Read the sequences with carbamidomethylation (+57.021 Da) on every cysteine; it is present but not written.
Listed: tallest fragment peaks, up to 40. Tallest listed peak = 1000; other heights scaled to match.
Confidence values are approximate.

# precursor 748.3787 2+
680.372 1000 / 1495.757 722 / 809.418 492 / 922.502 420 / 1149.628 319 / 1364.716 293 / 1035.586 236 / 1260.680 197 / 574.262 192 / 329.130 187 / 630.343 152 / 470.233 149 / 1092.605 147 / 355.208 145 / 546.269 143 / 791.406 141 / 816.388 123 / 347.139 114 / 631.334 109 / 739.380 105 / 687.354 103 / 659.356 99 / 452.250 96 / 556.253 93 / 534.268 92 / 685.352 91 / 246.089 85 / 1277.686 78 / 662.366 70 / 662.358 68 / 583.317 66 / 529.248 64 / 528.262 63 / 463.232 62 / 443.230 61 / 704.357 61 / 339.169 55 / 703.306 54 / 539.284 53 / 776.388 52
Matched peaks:
ion	m/z
y3	355.21
y4	470.23
y5	583.32
y6	680.37
y7	809.42
y8	922.50
y9	1035.59
y10	1092.61
y11	1149.63
y12	1277.69
y13	1364.72
b3	347.14
b6	574.26
b7	687.35
b8	816.39
y6-H2O	662.36
y7-H2O	791.41
y12-H2O 2+	630.34
b3-H2O	329.13
b6-H2O	556.25
a6	546.27
a7	659.36
precursor-H2O 2+	739.38
precursor	1495.76
internal-PLDH	463.23
internal-PLDHA	534.27
Peptide call: MSQGGLLEPLDHAK
Assignment confidence: 0.99
PTMs: none | Calculated monoisotopic mass: 1494.7501 Da | Error: -4.8 ppm | Matched intensity: 84% | Backbone bonds with an ion: 11 of 13 | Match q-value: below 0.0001 | From protein: Putrescine-binding periplasmic protein (CCNA_03239, A0A0H3CBV6) | Protein positions: 110-123 | Precursor neutral mass: 1494.743 Da

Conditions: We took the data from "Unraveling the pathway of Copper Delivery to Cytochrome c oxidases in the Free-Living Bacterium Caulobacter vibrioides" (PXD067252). The sample is from Caulobacter vibrioides NA1000. Sample details: strain: NA1000; material: whole cells. Protease used: trypsin. Mass spectrometer used: timsTOF Pro.